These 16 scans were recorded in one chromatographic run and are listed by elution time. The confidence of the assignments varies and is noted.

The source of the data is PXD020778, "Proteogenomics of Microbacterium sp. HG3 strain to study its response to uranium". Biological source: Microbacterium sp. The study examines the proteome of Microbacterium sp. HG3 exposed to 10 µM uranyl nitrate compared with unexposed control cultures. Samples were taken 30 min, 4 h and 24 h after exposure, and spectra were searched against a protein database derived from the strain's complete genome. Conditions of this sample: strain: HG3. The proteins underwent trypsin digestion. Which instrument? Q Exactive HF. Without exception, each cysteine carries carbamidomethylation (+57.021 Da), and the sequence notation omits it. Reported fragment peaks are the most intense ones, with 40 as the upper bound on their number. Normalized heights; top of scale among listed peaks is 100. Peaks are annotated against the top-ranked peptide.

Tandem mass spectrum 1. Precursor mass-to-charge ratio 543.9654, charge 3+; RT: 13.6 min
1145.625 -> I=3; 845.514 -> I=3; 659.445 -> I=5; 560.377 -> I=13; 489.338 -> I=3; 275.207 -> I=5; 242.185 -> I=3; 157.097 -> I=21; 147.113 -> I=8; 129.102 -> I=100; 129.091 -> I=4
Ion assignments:
129.102: a(2)+
157.097: b(2)+
560.377: y(5)+
147.113: y(1)+
659.445: y(6)+
275.207: y(2)+
1145.625: y(11)+
489.338: y(4)+
845.514: y(8)+
242.185: internal LK
Assignment: GVEAKN(deam)GQDAVATLKK, 0.85
Elemental formula: C69H120N20O25; Mass error: +0.6 ppm; Source protein: 30S ribosomal protein S7 (rpsG, A0ACD4B4C4); Precursor neutral mass: 1628.874 Da

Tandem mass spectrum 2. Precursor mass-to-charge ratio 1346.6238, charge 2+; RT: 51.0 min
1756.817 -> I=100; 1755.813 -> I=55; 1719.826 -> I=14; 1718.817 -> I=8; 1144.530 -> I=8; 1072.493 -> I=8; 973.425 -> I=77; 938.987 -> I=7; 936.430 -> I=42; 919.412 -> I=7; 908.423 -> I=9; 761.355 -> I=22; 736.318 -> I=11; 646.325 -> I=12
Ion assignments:
1756.817: y(17)+ isotope
973.425: y(9)+
1755.813: y(17)+
936.430: b(8)+
761.355: y(7)+
1719.826: b(16)+ isotope
646.325: y(6)+
736.318: b(6)+
908.423: b(17)++
1072.493: y(10)+
1144.530: b(10)-H2O+
1718.817: b(16)+
919.412: b(8)-NH3+
Assignment: KYDDVDSIPEGETVAVPDDASNQAR at M+1, 0.90
Elemental formula: C112H175N31O46; Precursor neutral mass: 2691.233 Da (M+1 peak)

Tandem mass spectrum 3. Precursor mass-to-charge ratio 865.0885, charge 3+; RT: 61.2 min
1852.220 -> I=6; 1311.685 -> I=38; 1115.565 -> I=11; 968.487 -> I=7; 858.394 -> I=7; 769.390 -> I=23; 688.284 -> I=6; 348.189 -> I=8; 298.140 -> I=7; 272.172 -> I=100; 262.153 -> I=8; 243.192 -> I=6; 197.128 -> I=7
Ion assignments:
272.172: y(2)+
298.140: internal PAE
858.394: y(8)+
688.284: y(6)+
Assignment: AQSM(ox)AIEHPLTPAEQIVADADDPR at M+2, 0.60
Precursor neutral mass: 2592.244 Da (M+2 peak)

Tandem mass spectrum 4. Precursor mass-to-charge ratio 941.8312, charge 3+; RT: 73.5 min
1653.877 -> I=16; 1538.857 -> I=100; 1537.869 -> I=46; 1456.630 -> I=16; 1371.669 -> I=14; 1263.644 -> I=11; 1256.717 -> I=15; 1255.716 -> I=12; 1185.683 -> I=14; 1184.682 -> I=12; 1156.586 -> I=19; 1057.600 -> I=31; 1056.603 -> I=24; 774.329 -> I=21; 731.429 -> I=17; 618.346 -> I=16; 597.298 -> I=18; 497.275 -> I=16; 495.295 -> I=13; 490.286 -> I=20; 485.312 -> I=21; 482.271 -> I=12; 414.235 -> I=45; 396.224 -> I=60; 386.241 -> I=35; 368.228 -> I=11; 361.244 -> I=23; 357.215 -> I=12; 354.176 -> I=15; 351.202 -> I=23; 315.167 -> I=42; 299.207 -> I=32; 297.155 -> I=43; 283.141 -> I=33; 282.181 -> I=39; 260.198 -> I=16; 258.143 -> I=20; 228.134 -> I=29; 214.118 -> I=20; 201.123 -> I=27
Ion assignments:
1538.857: y(14)+
396.224: b(5)-H2O+
414.235: b(5)+
315.167: internal N(deam)AK
282.181: b(3)-H2O+
386.241: a(5)+
1057.600: y(9)+ isotope
228.134: internal LGG
201.123: internal SL
1056.603: y(9)+
361.244: y(3)+
258.143: internal SLG
214.118: internal GGV
490.286: y(4)+
731.429: y(6)+
260.198: y(2)+
1653.877: y(15)+
618.346: y(5)+
1256.717: y(11)+ isotope
1185.683: y(10)+ isotope
495.295: b(6)-H2O+
1255.716: y(11)+
1184.682: y(10)+
357.215: b(4)+
Assignment: VSLGGVTSANNGLDPAN(deam)AKDPILQETIK, 0.40; or VSLGGVTSANN(deam)GLDPANAKDPILQETIK, 0.35; or VSLGGVTSAN(deam)NGLDPANAKDPILQETIK, 0.05
The site of the modification is ambiguous.
Precursor neutral mass: 2822.472 Da

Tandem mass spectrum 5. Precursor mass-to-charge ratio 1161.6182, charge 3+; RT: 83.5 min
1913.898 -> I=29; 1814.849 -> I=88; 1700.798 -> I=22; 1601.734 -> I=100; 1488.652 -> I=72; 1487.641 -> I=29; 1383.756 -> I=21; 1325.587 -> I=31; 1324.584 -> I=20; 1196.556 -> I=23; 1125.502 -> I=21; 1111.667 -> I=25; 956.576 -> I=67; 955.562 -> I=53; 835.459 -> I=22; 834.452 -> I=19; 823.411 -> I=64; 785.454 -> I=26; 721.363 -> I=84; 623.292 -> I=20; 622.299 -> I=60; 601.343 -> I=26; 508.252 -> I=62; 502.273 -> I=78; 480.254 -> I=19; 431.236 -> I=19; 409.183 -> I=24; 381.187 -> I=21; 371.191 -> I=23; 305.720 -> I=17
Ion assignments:
502.273: y(4)+
955.562: y(9)+
785.454: y(7)+
601.343: y(5)+
1111.667: y(11)+
371.191: internal IDAA
1383.756: y(14)+
431.236: y(3)+
Assignment: IIDAAEASGDLKPGGTIVEATSGNTGVGLALVAQQR at M+3, 0.60
Precursor neutral mass: 3481.833 Da (M+3 peak)

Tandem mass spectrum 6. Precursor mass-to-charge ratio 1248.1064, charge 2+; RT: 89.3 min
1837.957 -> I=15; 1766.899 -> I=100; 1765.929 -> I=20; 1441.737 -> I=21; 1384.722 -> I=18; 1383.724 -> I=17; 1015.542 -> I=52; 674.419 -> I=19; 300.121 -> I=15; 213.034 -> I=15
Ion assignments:
1015.542: y(9)+
1765.929: y(17)+
674.419: y(6)+
1384.722: y(13)+ isotope
1383.724: y(13)+
300.121: internal PSD
Assignment: TDAPSDAAPDLGPGVDPEDLATTLR at M+1, 0.60
Precursor neutral mass: 2494.198 Da (M+1 peak)

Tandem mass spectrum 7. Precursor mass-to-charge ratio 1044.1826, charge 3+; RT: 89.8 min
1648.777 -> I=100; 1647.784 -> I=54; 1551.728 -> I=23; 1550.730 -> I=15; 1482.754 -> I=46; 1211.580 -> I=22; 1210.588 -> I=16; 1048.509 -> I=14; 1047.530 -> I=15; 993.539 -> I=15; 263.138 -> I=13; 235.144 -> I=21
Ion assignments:
1648.777: y(15)+ isotope
1647.784: y(15)+
1551.728: y(14)+ isotope
1210.588: b(10)+
1047.530: b(9)+
1550.730: y(14)+
993.539: y(9)+
Assignment: KQWGALYEAYVATPPSEDEAATYIALDR at M+2, 0.60
Precursor neutral mass: 3129.526 Da (M+2 peak)

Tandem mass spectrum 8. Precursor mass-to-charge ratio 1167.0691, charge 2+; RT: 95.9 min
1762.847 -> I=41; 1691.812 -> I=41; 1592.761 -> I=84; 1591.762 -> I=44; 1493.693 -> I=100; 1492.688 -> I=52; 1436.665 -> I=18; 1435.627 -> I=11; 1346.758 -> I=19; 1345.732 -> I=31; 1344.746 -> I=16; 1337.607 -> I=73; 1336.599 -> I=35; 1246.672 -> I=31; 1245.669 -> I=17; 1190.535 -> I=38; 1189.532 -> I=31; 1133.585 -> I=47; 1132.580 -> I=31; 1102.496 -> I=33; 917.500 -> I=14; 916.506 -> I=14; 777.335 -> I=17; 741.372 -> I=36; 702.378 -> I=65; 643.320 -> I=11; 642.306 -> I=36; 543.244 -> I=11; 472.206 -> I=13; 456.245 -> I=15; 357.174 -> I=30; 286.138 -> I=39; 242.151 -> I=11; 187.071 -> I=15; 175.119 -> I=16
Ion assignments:
1493.693: y(13)+ isotope
1592.761: y(14)+ isotope
1337.607: y(11)+ isotope
1492.688: y(13)+
1591.762: y(14)+
286.138: b(3)+
1190.535: y(10)+ isotope
741.372: b(8)+
642.306: b(7)+
1336.599: y(11)+
1102.496: y(9)+
1189.532: y(10)+
357.174: internal DAVA
777.335: y(6)+
175.119: y(1)+
187.071: b(2)+
472.206: b(5)+
242.151: internal AVA
543.244: y(4)-H2O+
Assignment: GEVDAVAVVGVFSPIDESQEER at M+1, 0.98
Elemental formula: C100H158N26O38; Precursor neutral mass: 2332.124 Da (M+1 peak)

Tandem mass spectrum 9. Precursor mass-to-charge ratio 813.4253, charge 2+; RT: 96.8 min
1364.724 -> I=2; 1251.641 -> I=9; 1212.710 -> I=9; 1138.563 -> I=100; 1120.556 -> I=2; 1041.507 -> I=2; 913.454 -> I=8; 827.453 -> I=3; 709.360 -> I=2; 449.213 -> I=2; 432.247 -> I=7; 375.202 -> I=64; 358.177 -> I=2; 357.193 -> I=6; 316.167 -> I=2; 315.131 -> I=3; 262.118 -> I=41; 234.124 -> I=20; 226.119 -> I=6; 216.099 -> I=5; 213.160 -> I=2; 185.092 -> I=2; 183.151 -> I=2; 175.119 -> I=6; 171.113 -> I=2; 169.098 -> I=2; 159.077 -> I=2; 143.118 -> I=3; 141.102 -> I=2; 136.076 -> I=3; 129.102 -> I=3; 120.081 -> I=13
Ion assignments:
1138.563: y(10)+
375.202: b(3)+
262.118: b(2)+
234.124: a(2)+
120.081: immonium F
1251.641: y(11)+
913.454: y(8)+
175.119: y(1)+
357.193: b(3)-H2O+
226.119: internal PQ
1041.507: y(9)+
449.213: y(3)-NH3+
358.177: b(3)-NH3+
1364.724: y(12)+
1120.556: y(10)-H2O+
709.360: y(6)+
Assignment: NFLIPQGFATAW(kyn)TR, 0.85
Elemental formula: C76H112N20O20; Mass error: -0.1 ppm; Source protein: 50S ribosomal protein L9 (rplI, A0ACD4B6M7); Precursor neutral mass: 1624.836 Da

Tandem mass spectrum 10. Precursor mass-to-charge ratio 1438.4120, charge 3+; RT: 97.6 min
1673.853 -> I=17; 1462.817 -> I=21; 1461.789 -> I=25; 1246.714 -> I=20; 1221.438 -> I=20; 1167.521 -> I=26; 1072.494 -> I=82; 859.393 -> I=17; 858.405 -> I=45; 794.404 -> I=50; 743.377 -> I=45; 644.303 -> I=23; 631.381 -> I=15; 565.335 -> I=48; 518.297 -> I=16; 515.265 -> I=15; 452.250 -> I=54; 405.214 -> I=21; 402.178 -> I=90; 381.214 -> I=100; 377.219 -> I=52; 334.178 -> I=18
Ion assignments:
381.214: y(3)+
402.178: b(3)+
1072.494: b(9)+
452.250: y(4)+
794.404: y(7)+
565.335: y(5)+
858.405: b(7)+
743.377: b(6)+
1461.789: y(13)+
644.303: b(5)+
515.265: b(4)+
Assignment: THYLEVDVDGDRTEIPELQGLTRPDLVLLNDNDLAYAK at M+2, 0.85
Elemental formula: C189H300N50O65; Precursor neutral mass: 4312.214 Da (M+2 peak)

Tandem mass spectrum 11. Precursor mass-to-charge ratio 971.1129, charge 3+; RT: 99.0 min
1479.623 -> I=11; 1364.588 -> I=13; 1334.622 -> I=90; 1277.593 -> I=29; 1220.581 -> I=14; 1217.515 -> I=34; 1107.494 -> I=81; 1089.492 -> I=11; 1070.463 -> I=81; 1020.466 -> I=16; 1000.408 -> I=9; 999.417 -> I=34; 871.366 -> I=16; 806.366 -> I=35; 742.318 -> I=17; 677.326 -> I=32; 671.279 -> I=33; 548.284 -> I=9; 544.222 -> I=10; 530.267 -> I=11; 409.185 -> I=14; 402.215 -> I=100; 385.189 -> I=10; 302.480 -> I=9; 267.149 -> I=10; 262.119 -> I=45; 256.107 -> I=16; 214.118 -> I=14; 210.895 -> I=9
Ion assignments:
402.215: y(3)-H2O+
1334.622: y(12)+
1107.494: y(9)+
1070.463: b(10)+
262.119: internal FN
806.366: y(6)+
1217.515: b(11)+
999.417: b(9)+
671.279: b(6)+
677.326: y(5)+
1277.593: y(11)+
742.318: b(7)+
871.366: b(8)+
1020.466: y(8)+
1220.581: y(10)+
409.185: internal FFN
214.118: internal NV
1364.588: b(12)+
1089.492: y(9)-H2O+
548.284: y(4)+
Assignment: GDFDHVAEQAFFNVGGISDVEEQW(ox)AK, 0.70
Precursor neutral mass: 2910.317 Da

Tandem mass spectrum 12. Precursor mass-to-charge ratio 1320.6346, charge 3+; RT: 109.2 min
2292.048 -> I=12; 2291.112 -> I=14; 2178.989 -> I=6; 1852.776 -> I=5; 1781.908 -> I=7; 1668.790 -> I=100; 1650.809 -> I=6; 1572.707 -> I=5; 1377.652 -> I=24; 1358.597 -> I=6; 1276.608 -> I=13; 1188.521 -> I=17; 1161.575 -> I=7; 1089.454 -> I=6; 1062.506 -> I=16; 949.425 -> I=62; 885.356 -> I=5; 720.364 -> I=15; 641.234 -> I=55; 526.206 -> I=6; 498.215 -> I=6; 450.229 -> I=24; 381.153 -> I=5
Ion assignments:
1668.790: y(16)+
949.425: y(9)+
641.234: b(5)+
1377.652: y(13)+
450.229: y(4)+
1188.521: b(10)+
1062.506: y(10)+
2291.112: b(20)+
1276.608: y(12)+
1161.575: y(11)+
1089.454: b(9)+
526.206: b(4)+
1358.597: b(12)+
498.215: a(4)+
1650.809: y(31)-H2O++
381.153: internal QHD
1852.776: b(16)+
885.356: b(7)+
Assignment: MEQHDPFGFVGLTYDDVLLLPGHTDVIPSEADTSSR at M+1, 0.90
Elemental formula: C175H264N44O59S; Source protein: IMP dehydrogenase (guaB, A0ACD4B9H0); Precursor neutral mass: 3958.882 Da (M+1 peak)

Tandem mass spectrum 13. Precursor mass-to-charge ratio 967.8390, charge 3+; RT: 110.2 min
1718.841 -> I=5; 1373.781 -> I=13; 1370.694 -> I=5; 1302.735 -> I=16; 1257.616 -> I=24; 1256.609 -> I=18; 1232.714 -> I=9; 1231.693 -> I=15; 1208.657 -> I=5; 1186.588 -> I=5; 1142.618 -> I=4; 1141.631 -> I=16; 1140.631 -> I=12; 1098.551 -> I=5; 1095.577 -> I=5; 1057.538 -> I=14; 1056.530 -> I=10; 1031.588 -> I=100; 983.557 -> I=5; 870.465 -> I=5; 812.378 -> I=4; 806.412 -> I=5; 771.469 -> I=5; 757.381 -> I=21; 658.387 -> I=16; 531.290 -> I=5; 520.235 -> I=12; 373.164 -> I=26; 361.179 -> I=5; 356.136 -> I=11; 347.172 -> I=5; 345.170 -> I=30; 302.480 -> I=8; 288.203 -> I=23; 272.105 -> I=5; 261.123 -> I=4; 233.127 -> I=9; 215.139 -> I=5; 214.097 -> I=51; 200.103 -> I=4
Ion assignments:
1031.588: y(9)+
658.387: y(6)+
1302.735: y(12)+
1231.693: y(11)+
1373.781: y(13)+
1056.530: b(21)-H2O++
215.139: a(2)+
1098.551: b(11)+
771.469: y(7)+
Assignment: ELDGKDGVGQVSDNLAASLPYIAVVVDR at M+1, 0.80; or ELDGKDGVGQVSDN(deam)LAASLPYIAVVVDR, 0.05
The 1 Da shift has two readings: isotope or deamidation.
Precursor neutral mass: 2900.495 Da (M+1 peak)

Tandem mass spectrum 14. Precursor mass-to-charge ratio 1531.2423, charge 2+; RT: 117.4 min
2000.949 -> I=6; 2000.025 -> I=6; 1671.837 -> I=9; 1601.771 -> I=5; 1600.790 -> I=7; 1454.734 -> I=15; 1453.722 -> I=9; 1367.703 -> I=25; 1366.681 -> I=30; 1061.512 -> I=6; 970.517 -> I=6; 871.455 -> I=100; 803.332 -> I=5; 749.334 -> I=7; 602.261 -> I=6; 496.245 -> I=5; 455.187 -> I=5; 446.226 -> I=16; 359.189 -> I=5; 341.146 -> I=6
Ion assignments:
871.455: y(9)+
1366.681: y(14)+
446.226: y(4)+
1454.734: y(15)+ isotope
1453.722: y(15)+
1671.837: y(17)+
1600.790: y(16)+
749.334: b(6)+
602.261: b(5)+
970.517: y(10)+
1061.512: b(9)+
341.146: b(3)+
359.189: y(3)+
455.187: b(4)+
803.332: b(7)-NH3+
Assignment: NPENFFAQIEQAAFSPGNQVPGTGISPDK at M+1, 0.85
Elemental formula: C136H202N36O45; Precursor neutral mass: 3060.470 Da (M+1 peak)

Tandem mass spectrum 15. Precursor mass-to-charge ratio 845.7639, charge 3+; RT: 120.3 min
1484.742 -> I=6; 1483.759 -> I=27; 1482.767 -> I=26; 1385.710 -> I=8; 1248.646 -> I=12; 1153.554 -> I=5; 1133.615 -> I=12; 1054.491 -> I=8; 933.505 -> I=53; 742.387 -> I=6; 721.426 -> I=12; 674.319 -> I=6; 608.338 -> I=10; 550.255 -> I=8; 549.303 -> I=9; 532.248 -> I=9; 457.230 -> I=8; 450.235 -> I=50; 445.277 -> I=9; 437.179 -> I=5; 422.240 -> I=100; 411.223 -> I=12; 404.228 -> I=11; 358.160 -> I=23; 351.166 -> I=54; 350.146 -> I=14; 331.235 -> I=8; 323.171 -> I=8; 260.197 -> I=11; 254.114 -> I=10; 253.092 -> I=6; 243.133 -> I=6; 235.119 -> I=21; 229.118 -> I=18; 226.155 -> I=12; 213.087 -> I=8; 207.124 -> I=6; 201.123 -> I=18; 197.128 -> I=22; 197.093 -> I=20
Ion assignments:
422.240: a(5)+
351.166: b(4)+
933.505: y(8)+
450.235: b(5)+
1483.759: y(13)+ isotope
1482.767: y(13)+
358.160: internal DIE
197.128: internal PV
235.119: internal PH
197.093: b(2)+
229.118: internal DI
201.123: internal SI
350.146: internal PHD
1133.615: y(10)+
721.426: y(6)+
1248.646: y(11)+
411.223: internal PVVD
260.197: y(2)+
608.338: y(5)+
254.114: b(3)+
549.303: b(6)+
445.277: y(4)+
323.171: a(4)+
1385.710: y(12)+
457.230: internal VDIE
331.235: y(3)+
213.087: internal PD
674.319: internal PDIYNA
253.092: internal HD
207.124: internal PH-CO
243.133: internal IE
437.179: internal PHDS
Assignment: VN(-nh3)GPVVDIEFPHDSIPDIYNALK, 0.75
Precursor neutral mass: 2534.270 Da

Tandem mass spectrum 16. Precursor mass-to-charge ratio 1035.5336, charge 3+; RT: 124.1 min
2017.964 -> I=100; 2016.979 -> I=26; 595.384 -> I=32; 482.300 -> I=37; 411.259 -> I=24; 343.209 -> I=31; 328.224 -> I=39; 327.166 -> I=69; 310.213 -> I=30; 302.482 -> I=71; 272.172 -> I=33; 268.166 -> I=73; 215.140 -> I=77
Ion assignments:
215.140: b(2)+
327.166: internal PTGA
328.224: b(3)+
482.300: b(5)-H2O+
272.172: y(2)+
595.384: b(6)-H2O+
343.209: y(3)+
310.213: b(3)-H2O+
2016.979: y(18)+
Assignment: TLLATLPTGAFPGVDTTDVYEFLEAHAPR at M+2, 0.60
Precursor neutral mass: 3103.579 Da (M+2 peak)